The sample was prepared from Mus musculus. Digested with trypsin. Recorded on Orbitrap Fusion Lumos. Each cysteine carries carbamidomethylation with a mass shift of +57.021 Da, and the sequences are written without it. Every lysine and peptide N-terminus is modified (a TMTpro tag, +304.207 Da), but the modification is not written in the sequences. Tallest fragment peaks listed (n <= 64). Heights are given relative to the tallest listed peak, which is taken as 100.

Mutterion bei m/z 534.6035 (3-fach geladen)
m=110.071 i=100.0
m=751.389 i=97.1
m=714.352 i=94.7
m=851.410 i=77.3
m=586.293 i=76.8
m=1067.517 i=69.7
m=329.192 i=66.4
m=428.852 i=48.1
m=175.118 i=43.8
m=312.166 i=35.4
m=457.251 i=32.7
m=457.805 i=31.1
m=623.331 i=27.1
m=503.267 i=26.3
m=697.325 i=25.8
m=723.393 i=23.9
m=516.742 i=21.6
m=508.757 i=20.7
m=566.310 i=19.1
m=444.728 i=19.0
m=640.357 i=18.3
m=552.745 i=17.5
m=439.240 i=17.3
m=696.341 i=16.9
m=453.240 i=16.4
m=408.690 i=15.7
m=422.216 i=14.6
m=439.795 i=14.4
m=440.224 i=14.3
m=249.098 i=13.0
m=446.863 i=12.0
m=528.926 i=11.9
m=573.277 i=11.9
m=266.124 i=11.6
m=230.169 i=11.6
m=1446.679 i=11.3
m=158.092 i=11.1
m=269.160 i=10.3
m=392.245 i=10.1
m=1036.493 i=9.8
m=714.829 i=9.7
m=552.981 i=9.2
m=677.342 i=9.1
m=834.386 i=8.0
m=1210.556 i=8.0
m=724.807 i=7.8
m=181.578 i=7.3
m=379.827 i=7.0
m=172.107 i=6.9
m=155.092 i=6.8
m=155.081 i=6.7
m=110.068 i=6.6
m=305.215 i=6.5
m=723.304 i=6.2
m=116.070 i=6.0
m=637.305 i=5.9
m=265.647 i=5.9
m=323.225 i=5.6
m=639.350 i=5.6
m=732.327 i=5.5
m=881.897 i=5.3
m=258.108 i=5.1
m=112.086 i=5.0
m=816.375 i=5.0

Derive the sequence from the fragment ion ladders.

At charge 3+, a precursor m/z of 534.6035 gives a neutral mass of 1600.789 Da.

For the y series, read from the C-terminus and start from water plus a proton (19.018):
y1 175.118: +156.100 = R
y3 329.192: +154.074 = a gap that could be G + P
y4 457.251: +128.059 = Q
y5 586.293: +129.042 = E
y6 714.352: +128.059 = Q
y7 851.410: +137.058 = H
y9 1036.493: +185.083 = a gap that could be A + N, or G + Q
y11 1210.556: +174.063 = possibly S + S
From the final y ion to the whole peptide (MH+): 391.24 = S with the terminal +304.21

From the N-terminus, the b series, with one proton (1.007) as its origin:
b1 392.245: +391.238 = S with the terminal +304.21
b3 566.310: +174.065 = possibly S + S
b4 623.331: +57.021 = G
b5 751.389: +128.058 = Q

Together the steps give S[174.065]GQHQEQ[154.074]R, with each open stretch written as its mass.

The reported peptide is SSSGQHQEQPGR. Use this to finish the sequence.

174.065 = SS (calculated 174.064)
154.074 = PG (calculated 154.074)
The peptide's calculated mass is 1600.788 Da.

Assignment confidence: high, 99%
Peak annotations: {"110.071": "imm. H", "112.086": "imm. R-NH3", "155.081": "internal-PG", "158.092": "y(1)-NH3", "175.118": "y(1)", "258.108": "internal-QE", "266.124": "internal-QH", "305.215": "whole tag", "312.166": "y(3)-NH3", "329.192": "y(3)", "392.245": "b(1)", "439.240": "y(4)-H2O", "440.224": "y(4)-NH3", "444.728": "b(6)++", "457.251": "y(4)", "508.757": "b(7)++", "528.926": "precursor-NH3+++", "566.310": "b(3)", "573.277": "b(8)++", "586.293": "y(5)", "623.331": "b(4)", "637.305": "b(9)++", "696.341": "y(6)-H2O", "697.325": "y(6)-NH3", "714.352": "y(6)", "723.393": "a(5)", "751.389": "b(5)", "834.386": "y(7)-NH3", "851.410": "y(7)", "1036.493": "y(9)", "1210.556": "y(11)"}